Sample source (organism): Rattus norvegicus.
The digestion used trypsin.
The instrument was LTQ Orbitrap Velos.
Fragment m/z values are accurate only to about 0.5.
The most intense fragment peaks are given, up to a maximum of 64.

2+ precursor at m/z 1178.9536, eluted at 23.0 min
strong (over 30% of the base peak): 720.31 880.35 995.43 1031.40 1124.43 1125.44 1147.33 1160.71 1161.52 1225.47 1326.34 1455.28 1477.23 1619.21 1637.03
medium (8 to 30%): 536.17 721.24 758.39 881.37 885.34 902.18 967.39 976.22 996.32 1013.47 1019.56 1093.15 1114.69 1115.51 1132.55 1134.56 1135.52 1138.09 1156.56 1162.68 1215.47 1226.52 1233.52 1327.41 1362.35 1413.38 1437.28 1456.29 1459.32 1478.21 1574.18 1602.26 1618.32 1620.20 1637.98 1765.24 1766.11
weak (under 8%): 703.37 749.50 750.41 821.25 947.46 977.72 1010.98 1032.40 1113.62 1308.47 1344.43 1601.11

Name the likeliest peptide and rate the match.
* GDFSGQM[Oxidation]YETTEDC[Carbamidomethyl]PSTMER (99%)

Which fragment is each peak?
y4 at 536.17; y6-NH3 at 703.37; y6 at 720.31; y7 at 880.35; y7 13C at 881.37; b8-NH3 at 885.34; b8 at 902.18; y15++ at 947.46; y8 at 995.43; y8 13C at 996.32; b9-H2O at 1013.47; y17++ at 1019.56; b9 at 1031.40; b9 13C at 1032.40; y18++ at 1093.15; y9 at 1124.43; y9 13C at 1125.44; b10 at 1132.55; b11-H2O at 1215.47; y10 at 1225.47; y10 13C at 1226.52; b11 at 1233.52; y11-H2O at 1308.47; y11 at 1326.34; y11 13C at 1327.41; b12-H2O at 1344.43; b12 at 1362.35

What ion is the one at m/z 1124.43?
It is y9 at m/z 1124.43: the last 9 residues (EDCPSTMER), charge 1+.

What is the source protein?
Gamma-crystallin S (Crygs, P0C5E9), residues 102 to 121.